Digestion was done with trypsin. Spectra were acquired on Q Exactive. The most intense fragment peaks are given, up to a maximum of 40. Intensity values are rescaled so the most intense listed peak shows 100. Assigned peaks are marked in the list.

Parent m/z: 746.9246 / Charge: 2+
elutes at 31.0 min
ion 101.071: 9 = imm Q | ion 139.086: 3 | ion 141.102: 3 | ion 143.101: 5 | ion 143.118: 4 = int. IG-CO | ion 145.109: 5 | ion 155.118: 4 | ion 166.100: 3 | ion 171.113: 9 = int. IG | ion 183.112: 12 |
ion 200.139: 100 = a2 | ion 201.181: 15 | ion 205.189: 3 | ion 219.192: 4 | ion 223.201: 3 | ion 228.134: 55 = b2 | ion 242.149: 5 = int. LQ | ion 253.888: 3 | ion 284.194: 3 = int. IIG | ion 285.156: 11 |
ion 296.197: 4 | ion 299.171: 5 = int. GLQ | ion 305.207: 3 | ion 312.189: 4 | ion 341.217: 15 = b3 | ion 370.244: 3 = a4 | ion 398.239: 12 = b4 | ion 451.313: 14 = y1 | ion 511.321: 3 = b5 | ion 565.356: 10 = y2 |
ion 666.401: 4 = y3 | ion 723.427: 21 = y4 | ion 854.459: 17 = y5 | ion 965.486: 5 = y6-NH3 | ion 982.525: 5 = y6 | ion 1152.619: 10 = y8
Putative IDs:
  NIIGLQMGTNK(itraq8) - 99%
Theoretical neutral mass: 1491.8386 Da | Matched intensity: 78% | Cleavages seen: 9 of 10 | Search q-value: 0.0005 | Measured neutral mass: 1491.835 Da